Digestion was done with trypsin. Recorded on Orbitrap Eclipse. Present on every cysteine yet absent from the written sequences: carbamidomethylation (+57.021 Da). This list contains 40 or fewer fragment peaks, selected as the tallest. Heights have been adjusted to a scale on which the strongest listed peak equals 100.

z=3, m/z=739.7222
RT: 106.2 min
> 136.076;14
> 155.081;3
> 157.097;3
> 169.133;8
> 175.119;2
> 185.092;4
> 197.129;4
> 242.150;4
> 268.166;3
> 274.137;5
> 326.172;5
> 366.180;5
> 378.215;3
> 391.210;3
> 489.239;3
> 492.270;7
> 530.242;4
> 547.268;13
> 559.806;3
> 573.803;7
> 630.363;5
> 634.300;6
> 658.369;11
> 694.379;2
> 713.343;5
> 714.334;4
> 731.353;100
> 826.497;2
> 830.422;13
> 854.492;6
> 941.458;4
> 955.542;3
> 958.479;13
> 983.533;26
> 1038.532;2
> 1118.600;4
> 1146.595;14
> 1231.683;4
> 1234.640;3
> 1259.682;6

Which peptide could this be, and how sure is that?
FSRPGLPVEYLQVPSPSMGR
Confidence in the match: 99%
Lower-ranked matches: none close

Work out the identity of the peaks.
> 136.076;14 [immonium Y]
> 155.081;3 [internal-PG]
> 157.097;3 [internal-PS-CO]
> 169.133;8 [internal-PV-CO]
> 175.119;2 [y1]
> 185.092;4 [internal-PS]
> 197.129;4 [internal-PV]
> 242.150;4 [internal-LQ]
> 268.166;3 [internal-PGL]
> 274.137;5 [y5^2+]
> 326.172;5 [internal-PVE]
> 366.180;5 [y7^2+]
> 378.215;3 [b7^2+]
> 391.210;3 [b3]
> 489.239;3 [internal-PVEY]
> 492.270;7 [b9^2+]
> 530.242;4 [y5-NH3]
> 547.268;13 [y5]
> 559.806;3 [n/a]
> 573.803;7 [b10^2+]
> 630.363;5 [n/a]
> 634.300;6 [y6]
> 658.369;11 [b6]
> 694.379;2 [b12^2+]
> 713.343;5 [y7-H2O]
> 714.334;4 [n/a]
> 731.353;100 [y7]
> 826.497;2 [a8]
> 830.422;13 [y8]
> 854.492;6 [b8]
> 941.458;4 [y9-NH3]
> 955.542;3 [a9]
> 958.479;13 [y9]
> 983.533;26 [b9]
> 1038.532;2 [n/a]
> 1118.600;4 [a10]
> 1146.595;14 [b10]
> 1231.683;4 [a11]
> 1234.640;3 [n/a]
> 1259.682;6 [b11]

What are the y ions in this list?
y1, y5, y6, y7, y8 and y9.